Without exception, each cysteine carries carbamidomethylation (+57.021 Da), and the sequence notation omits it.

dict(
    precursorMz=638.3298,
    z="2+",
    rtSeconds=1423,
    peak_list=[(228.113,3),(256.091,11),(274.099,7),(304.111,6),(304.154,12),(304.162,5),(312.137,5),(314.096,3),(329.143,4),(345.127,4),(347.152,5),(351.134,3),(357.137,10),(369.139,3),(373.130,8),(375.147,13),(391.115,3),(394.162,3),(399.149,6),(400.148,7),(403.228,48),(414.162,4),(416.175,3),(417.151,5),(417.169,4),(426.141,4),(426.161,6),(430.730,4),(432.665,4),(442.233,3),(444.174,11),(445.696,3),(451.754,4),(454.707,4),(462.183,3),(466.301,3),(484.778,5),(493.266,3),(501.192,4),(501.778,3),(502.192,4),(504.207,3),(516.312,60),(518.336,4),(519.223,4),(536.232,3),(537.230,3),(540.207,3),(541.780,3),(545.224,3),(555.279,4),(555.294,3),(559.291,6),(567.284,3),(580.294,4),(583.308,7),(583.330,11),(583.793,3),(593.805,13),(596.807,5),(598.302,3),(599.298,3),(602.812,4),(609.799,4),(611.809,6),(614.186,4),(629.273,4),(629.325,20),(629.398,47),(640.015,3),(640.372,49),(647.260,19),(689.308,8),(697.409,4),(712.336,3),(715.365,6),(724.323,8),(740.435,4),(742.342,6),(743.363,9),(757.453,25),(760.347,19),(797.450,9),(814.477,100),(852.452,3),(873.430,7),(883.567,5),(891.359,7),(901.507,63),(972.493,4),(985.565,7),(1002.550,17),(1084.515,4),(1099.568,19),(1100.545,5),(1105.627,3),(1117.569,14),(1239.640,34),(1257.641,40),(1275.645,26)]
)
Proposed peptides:
* ASDTSGQILVER (high, 99%)
Modifications: none | Monoisotopic mass: 1274.6466 Da | Error: -1.3 ppm | Explained intensity: 61% | Backbone bonds with an ion: 10 of 11 | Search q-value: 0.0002 | Residues whose order the peaks leave open: E11-R12
Annotated peaks: 256.091 b3-H2O; 274.099 b3; 304.111 int SDT; 304.162 y2; 347.152 a4; 357.137 b4-H2O; 375.147 b4; 403.228 y3; 444.174 b5-H2O; 462.183 b5; 493.266 y9-NH3++; 501.192 b6-H2O; 501.778 y9++; 516.312 y4; 559.291 y10++; 593.805 y11-H2O++; 602.812 y11++; 629.325 p-H2O++; 629.398 y5; 647.260 b7; 740.435 y6-NH3; 742.342 b8-H2O; 757.453 y6; 760.347 b8; 797.450 y7-NH3; 814.477 y7; 873.430 b9; 901.507 y8; 972.493 b10; 1002.550 y9; 1084.515 b11-NH3; 1099.568 y10-H2O; 1100.545 y10-NH3; 1117.569 y10; 1275.645 p

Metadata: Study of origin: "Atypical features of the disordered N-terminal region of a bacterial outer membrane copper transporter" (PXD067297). Sample organism: Caulobacter vibrioides NA1000. The digest was prepared with trypsin. Mass spectrometer used: timsTOF Pro.